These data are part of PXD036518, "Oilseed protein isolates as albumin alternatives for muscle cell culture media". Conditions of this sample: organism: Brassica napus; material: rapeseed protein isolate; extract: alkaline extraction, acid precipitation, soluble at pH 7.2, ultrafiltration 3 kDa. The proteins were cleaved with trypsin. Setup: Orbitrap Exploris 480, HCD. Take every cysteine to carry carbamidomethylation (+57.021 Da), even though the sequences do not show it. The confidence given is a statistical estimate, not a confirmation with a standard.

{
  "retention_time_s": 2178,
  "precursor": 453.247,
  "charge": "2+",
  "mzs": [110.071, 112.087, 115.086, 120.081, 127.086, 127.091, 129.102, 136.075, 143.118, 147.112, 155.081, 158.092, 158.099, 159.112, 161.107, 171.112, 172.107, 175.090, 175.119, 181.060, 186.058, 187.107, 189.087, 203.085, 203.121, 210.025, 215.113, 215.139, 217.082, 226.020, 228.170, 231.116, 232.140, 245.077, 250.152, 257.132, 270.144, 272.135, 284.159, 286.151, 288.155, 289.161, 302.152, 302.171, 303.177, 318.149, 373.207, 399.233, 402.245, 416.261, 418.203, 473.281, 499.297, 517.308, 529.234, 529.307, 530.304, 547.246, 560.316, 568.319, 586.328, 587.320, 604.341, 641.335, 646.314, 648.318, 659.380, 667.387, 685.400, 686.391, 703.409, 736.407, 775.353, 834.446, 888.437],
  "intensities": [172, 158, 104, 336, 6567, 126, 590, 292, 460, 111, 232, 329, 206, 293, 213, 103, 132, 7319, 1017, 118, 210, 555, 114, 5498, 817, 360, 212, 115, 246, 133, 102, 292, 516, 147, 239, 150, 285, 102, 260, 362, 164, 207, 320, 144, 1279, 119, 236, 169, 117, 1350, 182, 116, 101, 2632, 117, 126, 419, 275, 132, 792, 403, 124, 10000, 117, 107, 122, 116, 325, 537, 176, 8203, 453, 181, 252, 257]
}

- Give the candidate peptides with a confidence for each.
  AMVSTLAGR (high, 99%)

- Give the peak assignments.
  - 112.09: Imm-R-NH3
- 158.09: y1-NH3
- 159.11: int VS-CO
- 175.09: a2
- 175.12: y1
- 187.11: int VS
- 189.09: int ST
- 203.09: b2
- 203.12: int MV-CO
- 215.11: y2-NH3
- 215.14: int TL
- 231.12: int MV
- 232.14: y2
- 250.15: y5-H2O++
- 270.14: int VST-H2O
- 284.16: int STL-H2O
- 286.15: y3-NH3
- 288.16: int VST
- 302.15: b3
- 302.17: int STL
- 303.18: y3
- 318.15: int MVS
- 373.21: int STLA
- 399.23: y4-NH3
- 416.26: y4
- 499.30: y5-H2O
- 517.31: y5
- 586.33: y6-H2O
- 604.34: y6
- 685.40: y7-H2O
- 703.41: y7
- 834.45: y8

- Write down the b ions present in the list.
  b2 and b3.

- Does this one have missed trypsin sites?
  There are none.

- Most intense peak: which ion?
  m/z 604.341 is labelled y6, which refers to the last 6 residues (STLAGR), charge 1+.